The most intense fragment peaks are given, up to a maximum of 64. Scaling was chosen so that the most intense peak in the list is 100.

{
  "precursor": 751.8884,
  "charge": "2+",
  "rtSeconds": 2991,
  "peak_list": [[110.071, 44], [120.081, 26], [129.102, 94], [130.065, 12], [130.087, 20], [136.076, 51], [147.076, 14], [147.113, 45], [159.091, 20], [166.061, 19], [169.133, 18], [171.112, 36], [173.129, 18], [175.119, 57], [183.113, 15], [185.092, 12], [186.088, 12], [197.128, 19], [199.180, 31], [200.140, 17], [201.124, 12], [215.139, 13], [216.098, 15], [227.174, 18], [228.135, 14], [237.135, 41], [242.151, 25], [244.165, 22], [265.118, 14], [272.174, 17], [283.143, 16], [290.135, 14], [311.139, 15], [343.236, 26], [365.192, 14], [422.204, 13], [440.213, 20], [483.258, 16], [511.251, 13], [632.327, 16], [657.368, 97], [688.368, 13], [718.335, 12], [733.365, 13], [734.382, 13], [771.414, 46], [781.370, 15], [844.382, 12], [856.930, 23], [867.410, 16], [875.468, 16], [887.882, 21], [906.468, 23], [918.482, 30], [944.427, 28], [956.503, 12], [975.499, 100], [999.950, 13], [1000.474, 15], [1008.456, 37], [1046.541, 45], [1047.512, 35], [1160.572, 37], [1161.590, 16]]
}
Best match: LGATNAGFNPGSLQR
Estimated probability: 99%
Mods: none
Molecular formula: C64H103N21O21
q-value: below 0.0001
Precursor neutral mass: 1501.762 Da
Ion assignments:
immonium F 120.081
b2+ 171.112
y1+ 175.119
b3+ 242.151
b5-NH3+ 440.213
int(PGSLQ) 483.258
b6-NH3+ 511.251
y6+ 657.368
y7+ 771.414
y8+ 918.482
y9+ 975.499
b11+ 1000.474
y10+ 1046.541
y11+ 1160.572

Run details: Organism(s): Nasonia vitripennis. The sample was digested using trypsin. The instrument was Q Exactive HF.